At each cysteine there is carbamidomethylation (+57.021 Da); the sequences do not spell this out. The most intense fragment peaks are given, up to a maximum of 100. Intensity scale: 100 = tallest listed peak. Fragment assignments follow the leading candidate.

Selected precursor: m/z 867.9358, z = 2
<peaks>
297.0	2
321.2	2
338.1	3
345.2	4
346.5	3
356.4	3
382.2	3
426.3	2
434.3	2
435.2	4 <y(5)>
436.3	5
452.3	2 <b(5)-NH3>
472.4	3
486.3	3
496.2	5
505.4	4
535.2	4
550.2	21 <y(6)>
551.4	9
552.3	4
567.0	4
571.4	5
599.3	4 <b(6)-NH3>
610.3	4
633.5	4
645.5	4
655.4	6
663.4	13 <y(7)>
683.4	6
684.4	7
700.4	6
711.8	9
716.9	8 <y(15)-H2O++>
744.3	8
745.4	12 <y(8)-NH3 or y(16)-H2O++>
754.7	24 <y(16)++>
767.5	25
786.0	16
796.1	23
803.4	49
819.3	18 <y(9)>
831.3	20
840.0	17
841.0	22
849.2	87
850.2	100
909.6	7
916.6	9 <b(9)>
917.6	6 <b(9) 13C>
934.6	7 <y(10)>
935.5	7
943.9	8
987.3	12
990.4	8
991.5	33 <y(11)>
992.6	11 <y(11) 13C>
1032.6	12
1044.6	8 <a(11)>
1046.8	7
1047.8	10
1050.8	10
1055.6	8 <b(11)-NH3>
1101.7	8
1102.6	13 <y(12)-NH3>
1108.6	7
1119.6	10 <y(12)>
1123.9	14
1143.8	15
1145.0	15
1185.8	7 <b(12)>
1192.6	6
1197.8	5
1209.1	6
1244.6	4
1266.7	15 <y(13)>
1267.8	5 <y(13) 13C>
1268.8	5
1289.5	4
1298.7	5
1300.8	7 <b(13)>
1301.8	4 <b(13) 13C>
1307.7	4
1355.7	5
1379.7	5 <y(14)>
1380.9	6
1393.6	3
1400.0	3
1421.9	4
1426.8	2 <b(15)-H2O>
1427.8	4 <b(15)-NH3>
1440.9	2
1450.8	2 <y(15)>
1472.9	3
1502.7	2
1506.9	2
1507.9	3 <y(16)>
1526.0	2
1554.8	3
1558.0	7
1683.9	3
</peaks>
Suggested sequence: LNGALFQGN[+0.9840]GVIDGSGSK
How sure: 99%
Could also be: none close
Monoisotopic mass: 1733.8584 Da
Error: -0.8 ppm
Intensity explained: 27%
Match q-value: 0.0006
Measured neutral mass: 1733.857 Da

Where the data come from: This sample is of Populus tremula x Populus alba origin. The sample: strain: INRA 717-1B4; material: leaf; extract: chitin bead affinity pull-down, SDS-PAGE gel slice in-gel tryptic digest. Enzyme: trypsin. Instrument for these spectra: LTQ Orbitrap Velos. Fragment m/z values are accurate only to about 0.5.